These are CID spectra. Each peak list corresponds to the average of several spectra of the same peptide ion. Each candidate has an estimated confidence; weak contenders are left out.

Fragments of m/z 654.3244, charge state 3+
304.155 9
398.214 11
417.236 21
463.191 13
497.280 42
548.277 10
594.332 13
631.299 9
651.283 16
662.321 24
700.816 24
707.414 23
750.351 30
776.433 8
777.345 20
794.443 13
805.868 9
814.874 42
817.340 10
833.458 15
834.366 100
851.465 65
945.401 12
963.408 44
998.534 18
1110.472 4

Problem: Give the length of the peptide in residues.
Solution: Peptide length = 17 residues.

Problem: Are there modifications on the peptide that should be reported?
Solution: No reportable modification.

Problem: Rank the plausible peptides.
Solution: IHFVPISGFEGDNMIER (confidence 98%)

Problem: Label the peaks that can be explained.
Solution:
304.155 → y2 +ER
417.236 → y3 +I
548.277 → y4 +M
662.321 → y5 +N
777.345 → y6 +D
834.366 → y7 +G
963.408 → y8 +E
1110.472 → y9 +F
398.214 → b3 +IHF
497.280 → b4 +V
594.332 → b5 +P
707.414 → b6 +I
794.443 → b7 +S
851.465 → b8 +G
998.534 → b9 +F
817.340 → y7-NH3
945.401 → y8-H2O
776.433 → b7-H2O
833.458 → b8-H2O
631.299 → internal-PISGFE